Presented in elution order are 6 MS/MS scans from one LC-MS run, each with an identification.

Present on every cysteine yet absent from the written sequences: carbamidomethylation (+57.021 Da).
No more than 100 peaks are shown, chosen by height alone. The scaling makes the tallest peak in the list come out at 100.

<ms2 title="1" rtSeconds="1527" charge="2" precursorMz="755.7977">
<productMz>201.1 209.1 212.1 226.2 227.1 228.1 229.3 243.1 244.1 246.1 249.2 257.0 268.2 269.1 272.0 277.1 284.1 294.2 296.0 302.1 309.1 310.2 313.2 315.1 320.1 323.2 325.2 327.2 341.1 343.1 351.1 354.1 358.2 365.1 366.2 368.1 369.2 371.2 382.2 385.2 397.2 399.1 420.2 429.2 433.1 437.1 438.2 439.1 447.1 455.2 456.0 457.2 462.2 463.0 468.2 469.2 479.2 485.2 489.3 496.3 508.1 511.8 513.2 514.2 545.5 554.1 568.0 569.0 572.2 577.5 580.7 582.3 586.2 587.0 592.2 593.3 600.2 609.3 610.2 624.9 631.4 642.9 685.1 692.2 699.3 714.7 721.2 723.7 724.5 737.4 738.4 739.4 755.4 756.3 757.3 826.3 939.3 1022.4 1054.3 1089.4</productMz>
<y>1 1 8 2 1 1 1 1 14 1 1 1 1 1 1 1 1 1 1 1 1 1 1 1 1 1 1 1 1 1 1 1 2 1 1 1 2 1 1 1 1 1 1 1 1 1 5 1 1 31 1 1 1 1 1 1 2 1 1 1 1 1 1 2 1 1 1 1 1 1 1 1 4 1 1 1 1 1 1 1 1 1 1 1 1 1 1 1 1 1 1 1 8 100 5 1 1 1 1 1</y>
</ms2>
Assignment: M(+15.99)DGHDIAHEMMAH (90%)
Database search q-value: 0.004 | Source protein: Probable metal-binding protein YrpE (yrpE, O05410)
Peak identities: 358.2 [y3], 489.3 [y4], 572.2 [b5], 209.1 [y2-H2O], 341.1 [y3-NH3], 302.1 [b3-H2O], 738.4 [b7-H2O], 438.2 [b8-H2O 2+], 739.4 [b7-H2O 13C]

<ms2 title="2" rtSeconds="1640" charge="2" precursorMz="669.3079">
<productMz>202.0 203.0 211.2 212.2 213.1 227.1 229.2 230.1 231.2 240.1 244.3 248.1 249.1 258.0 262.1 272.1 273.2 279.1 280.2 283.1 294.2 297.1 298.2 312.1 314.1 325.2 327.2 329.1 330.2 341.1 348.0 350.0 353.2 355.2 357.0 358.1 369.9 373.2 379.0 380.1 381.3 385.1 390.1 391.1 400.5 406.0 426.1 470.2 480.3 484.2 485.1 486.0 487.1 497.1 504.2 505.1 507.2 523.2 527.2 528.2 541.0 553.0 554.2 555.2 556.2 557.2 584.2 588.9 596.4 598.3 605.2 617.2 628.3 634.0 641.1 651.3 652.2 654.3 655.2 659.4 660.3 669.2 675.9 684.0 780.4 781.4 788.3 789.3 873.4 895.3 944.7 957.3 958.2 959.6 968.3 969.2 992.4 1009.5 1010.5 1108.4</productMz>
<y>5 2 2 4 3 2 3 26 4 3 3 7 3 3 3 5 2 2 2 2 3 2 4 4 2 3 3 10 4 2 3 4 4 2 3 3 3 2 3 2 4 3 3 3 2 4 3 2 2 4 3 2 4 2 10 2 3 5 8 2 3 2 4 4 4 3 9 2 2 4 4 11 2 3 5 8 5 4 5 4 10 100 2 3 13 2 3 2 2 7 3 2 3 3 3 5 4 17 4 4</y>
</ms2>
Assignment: NDVNDYLNQSR (99%)
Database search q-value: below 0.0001 | Source protein: Uncharacterized protein YfhJ (yfhJ, O31578)
Peak identities: 262.1 [y2], 390.1 [y3], 504.2 [y4], 617.2 [y5], 780.4 [y6], 895.3 [y7], 1009.5 [y8], 1108.4 [y9], 230.1 [b2], 329.1 [b3], 373.2 [y3-NH3], 992.4 [y8-NH3], 312.1 [b3-NH3], 426.1 [b4-NH3], 202.0 [a2], 660.3 [precursor-H2O 2+], 505.1 [y4 13C], 781.4 [y6 13C], 1010.5 [y8 13C]

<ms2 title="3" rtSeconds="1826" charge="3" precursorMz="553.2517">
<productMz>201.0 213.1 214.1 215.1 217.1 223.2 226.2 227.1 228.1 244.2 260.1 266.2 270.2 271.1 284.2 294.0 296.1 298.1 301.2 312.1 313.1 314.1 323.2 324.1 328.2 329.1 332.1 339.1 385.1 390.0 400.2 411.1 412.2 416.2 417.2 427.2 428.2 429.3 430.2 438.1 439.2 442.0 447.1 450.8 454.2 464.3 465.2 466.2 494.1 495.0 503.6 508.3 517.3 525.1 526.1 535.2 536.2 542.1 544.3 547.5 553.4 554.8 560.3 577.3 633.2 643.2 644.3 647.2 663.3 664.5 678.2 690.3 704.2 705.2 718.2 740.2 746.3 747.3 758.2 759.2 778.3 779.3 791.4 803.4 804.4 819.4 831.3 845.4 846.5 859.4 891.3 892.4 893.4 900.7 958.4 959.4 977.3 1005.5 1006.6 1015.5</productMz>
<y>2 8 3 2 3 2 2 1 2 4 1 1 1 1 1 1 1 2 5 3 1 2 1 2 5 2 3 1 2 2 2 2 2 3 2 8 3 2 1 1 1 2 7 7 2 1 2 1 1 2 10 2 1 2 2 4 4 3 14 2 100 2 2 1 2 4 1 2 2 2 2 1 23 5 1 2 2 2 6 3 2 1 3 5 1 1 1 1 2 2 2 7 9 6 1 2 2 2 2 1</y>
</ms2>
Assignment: TDDPDVDPVGSCVGPK (99%)
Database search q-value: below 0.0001 | Source protein: Transcription termination/antitermination protein NusA (nusA, P32727)
Peak identities: 244.2 [y2], 301.2 [y3], 400.2 [y4], 560.3 [y5], 647.2 [y6], 704.2 [y7], 803.4 [y8], 450.8 [y9 2+], 1015.5 [y10], 508.3 [y10 2+], 217.1 [b2], 332.1 [b3], 544.3 [b5], 643.2 [b6], 226.2 [y2-H2O], 284.2 [y3-NH3], 314.1 [b3-H2O], 411.1 [b4-H2O], 747.3 [b15-H2O 2+], 644.3 [b6 13C], 705.2 [y7 13C], 804.4 [y8 13C]

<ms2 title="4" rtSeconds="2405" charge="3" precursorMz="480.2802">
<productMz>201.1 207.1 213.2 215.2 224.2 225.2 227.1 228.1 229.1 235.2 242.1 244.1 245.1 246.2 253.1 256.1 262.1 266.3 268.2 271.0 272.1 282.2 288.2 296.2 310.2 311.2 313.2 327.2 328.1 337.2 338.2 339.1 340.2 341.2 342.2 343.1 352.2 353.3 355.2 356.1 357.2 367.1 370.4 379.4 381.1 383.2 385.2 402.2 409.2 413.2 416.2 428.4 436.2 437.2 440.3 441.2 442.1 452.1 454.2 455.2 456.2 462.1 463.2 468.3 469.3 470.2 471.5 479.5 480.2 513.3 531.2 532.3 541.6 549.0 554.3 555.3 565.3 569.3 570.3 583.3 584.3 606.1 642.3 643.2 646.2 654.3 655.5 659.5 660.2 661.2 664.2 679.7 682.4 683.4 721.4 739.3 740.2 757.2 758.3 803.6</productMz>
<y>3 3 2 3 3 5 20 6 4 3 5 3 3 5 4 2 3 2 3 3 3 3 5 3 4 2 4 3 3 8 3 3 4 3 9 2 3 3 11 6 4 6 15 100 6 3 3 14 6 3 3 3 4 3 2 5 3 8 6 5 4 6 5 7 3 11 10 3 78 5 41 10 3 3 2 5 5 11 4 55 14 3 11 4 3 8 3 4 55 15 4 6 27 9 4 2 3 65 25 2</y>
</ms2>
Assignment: KLIIDVPEENLR (99%)
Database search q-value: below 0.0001 | Source protein: ATP phosphoribosyltransferase (hisG, O34520)
Peak identities: 288.2 [y2], 402.2 [y3], 531.2 [y4], 660.2 [y5], 757.2 [y6], 379.4 [y6 2+], 242.1 [b2], 355.2 [b3], 468.3 [b4], 583.3 [b5], 682.4 [b6], 342.2 [b6 2+], 642.3 [y5-H2O], 337.2 [b3-H2O], 327.2 [a3], 469.3 [b4 13C], 532.3 [y4 13C], 584.3 [b5 13C], 661.2 [y5 13C], 683.4 [b6 13C], 758.3 [y6 13C]

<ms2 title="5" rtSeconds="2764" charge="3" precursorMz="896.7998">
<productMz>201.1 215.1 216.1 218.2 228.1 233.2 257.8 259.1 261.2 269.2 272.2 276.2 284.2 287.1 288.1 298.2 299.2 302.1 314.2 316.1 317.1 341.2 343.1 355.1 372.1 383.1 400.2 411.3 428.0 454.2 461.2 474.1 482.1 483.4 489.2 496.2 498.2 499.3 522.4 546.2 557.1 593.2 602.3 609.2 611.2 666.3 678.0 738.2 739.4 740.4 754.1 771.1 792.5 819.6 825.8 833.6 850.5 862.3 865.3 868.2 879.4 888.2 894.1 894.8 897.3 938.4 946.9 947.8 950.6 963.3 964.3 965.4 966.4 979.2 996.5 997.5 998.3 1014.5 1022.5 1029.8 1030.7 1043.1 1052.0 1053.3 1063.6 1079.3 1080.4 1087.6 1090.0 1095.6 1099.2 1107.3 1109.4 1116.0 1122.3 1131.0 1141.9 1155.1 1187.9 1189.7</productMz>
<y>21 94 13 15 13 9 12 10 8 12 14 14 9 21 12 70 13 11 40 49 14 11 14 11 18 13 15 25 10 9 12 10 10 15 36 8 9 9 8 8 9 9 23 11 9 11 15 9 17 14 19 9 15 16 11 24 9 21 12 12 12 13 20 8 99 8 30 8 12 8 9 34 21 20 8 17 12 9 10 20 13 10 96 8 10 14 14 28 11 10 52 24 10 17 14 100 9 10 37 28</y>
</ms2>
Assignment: TLTISDTGIGM(+15.99)TKDELEQHLGTIAK (99%)
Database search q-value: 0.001 | Source protein: Chaperone protein HtpG (htpG, P46208)
Peak identities: 218.2 [y2], 489.2 [y5], 602.3 [y6], 739.4 [y7], 996.5 [y9], 1109.4 [y10], 894.1 [y16 2+], 950.6 [y17 2+], 979.2 [y18 2+], 1131.0 [y21 2+], 215.1 [b2], 316.1 [b3], 314.2 [y3-NH3], 298.2 [b3-H2O], 411.3 [b4-H2O]

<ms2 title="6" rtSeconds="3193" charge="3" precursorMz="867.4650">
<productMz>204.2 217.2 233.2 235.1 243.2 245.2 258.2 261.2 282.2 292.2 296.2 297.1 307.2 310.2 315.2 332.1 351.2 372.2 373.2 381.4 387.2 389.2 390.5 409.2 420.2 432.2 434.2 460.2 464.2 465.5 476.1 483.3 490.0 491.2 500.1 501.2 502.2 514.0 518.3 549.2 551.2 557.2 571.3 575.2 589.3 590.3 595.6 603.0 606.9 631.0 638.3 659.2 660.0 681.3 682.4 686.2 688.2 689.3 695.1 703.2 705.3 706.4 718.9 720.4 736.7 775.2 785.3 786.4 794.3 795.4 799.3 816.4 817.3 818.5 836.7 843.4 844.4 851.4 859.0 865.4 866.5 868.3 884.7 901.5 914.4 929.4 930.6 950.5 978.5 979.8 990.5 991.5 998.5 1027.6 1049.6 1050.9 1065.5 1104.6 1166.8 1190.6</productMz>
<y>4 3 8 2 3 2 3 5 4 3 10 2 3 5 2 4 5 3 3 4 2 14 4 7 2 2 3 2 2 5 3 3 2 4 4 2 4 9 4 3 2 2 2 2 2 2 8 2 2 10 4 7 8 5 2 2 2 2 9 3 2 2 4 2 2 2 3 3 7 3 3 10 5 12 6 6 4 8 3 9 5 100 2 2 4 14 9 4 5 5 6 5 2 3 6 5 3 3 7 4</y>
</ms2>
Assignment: IPYQSVQLPYAGAYAIALYENKK (98%)
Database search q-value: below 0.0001 | Source protein: HTH-type transcriptional regulator CitR (citR, P39127)
Peak identities: 389.2 [y3], 518.3 [y4], 681.3 [y5], 794.3 [y6], 865.4 [y7], 978.5 [y8], 1049.6 [y9], 606.9 [y10 2+], 836.7 [y15 2+], 502.2 [b4], 589.3 [b5], 688.2 [b6], 816.4 [b7], 929.4 [b8], 631.0 [b11 2+], 659.2 [b12 2+], 695.1 [b13 2+], 258.2 [y2-NH3], 571.3 [b5-H2O], 682.4 [y5 13C], 795.4 [y6 13C], 817.3 [b7 13C], 866.5 [y7 13C]

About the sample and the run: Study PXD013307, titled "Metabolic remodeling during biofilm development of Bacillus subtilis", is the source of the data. Sample origin: Bacillus subtilis subsp. subtilis NCIB 3610 = ATCC 6051 = DSM 10. Conditions of this sample: strain: NCIB 3610; material: pellicle biofilm cells; time: 28 h. Proteins were subjected to digestion with trypsin. Acquired with HCD fragmentation. Fragments were measured at unit resolution, so match them within 0.5 m/z.